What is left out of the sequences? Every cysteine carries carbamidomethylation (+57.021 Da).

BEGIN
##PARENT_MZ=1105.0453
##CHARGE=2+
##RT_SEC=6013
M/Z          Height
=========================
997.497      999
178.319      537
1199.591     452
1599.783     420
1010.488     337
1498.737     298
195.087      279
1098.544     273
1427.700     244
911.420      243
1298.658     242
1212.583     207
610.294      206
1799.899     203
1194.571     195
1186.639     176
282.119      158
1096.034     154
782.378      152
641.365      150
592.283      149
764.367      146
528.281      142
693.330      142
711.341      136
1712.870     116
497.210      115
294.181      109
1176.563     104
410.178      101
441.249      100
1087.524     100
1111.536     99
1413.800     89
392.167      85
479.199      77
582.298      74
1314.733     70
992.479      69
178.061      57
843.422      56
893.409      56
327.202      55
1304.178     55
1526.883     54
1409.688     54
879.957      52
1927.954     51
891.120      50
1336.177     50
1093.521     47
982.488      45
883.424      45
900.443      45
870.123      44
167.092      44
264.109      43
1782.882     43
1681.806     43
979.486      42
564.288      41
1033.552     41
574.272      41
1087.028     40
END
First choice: GHSQSLTAEVTTPGSDLSFFK (0.99)
Chemical formula: C97H149N25O34; Bonds covered: 17 of 20; Stretches of unproven order: G1-H2, S15-D16, F20-K21
Fragment matches:
294.181  y(2)
441.249  y(3)
528.281  y(4)
641.365  y(5)
843.422  y(7)
900.443  y(8)
997.497  y(9)
1098.544  y(10)
1199.591  y(11)
1298.658  y(12)
1427.700  y(13)
1498.737  y(14)
1599.783  y(15)
1712.870  y(16)
1799.899  y(17)
1927.954  y(18)
195.087  b(2)
282.119  b(3)
410.178  b(4)
497.210  b(5)
610.294  b(6)
711.341  b(7)
782.378  b(8)
911.420  b(9)
1010.488  b(10)
1111.536  b(11)
1212.583  b(12)
1681.806  b(17)
883.424  y(8)-NH3
979.486  y(9)-H2O
1409.688  y(13)-H2O
1782.882  y(17)-NH3
264.109  b(3)-H2O
392.167  b(4)-H2O
479.199  b(5)-H2O
592.283  b(6)-H2O
693.330  b(7)-H2O
764.367  b(8)-H2O
893.409  b(9)-H2O
992.479  b(10)-H2O
1093.521  b(11)-H2O
1194.571  b(12)-H2O
167.092  a(2)
582.298  a(6)
982.488  a(10)
1096.034  precursor-H2O(2+)

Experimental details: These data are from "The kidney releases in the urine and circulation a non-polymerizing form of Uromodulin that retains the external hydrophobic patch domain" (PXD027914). The digesting enzyme was trypsin. Frag. method: HCD.